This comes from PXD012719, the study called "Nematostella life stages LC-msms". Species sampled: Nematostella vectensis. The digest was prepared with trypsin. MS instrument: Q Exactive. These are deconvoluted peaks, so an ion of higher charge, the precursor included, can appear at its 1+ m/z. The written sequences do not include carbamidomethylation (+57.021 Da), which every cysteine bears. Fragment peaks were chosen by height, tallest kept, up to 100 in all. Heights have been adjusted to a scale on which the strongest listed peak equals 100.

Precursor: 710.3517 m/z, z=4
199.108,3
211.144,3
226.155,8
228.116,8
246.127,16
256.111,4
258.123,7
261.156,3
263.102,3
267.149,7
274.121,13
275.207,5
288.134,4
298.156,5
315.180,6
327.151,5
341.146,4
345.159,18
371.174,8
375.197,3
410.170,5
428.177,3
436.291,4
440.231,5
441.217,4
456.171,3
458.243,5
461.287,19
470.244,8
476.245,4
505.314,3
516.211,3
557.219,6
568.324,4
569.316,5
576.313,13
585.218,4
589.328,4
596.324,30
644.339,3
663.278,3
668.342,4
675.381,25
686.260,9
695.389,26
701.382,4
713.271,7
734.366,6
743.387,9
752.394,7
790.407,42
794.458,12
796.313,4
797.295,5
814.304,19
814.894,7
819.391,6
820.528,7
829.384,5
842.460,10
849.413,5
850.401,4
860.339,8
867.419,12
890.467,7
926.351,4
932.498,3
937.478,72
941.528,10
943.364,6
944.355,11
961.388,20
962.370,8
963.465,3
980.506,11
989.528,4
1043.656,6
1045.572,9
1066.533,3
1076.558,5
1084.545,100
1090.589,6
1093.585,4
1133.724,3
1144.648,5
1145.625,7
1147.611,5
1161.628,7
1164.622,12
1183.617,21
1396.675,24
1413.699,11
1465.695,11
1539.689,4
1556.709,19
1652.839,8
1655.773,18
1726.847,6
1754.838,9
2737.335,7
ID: TPDNEEQFPKPLCVVFFDVDWKK
Est. probability: 0.99
Not ruled out: none
Formula: C132H192N30O38S; Calculated mass: 2837.3735 Da; Precursor error: +1.5 ppm; Share of listed intensity explained: 62%; Bonds covered: 17 of 22; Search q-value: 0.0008; Protein: Protein disulfide-isomerase (NEMVEDRAFT_v1g218982, A7SXD7); Organism: Nematostella vectensis; Observed mass: 2837.378 Da
Assigned peaks:
ion	m/z
b2	199.108
internal PL	211.144
internal PK	226.155
internal LC-CO	246.127
internal FD	263.102
internal LC	274.121
y2	275.207
internal WK	315.180
internal PLC	371.174
b4-H2O	410.170
b4	428.177
internal PKPL	436.291
internal PDNE	456.171
y3	461.287
internal PLCV	470.244
internal DVDW	516.211
b5	557.219
y4	576.313
internal PDNEE	585.218
internal PKPLC	596.324
y5	675.381
b6	686.260
internal PKPLCV	695.389
internal PDNEEQ	713.271
y6	790.407
b7-H2O	796.313
b7-NH3	797.295
b14-H2O^2	819.391
y7	937.478
b8-NH3	944.355
b8	961.388
y8-H2O	1066.533
y8	1084.545
y9	1183.617
b12	1396.675
b13-NH3	1539.689
b13	1556.709
y13	1652.839
b14	1655.773
a15	1726.847
b15	1754.838
y22	2737.335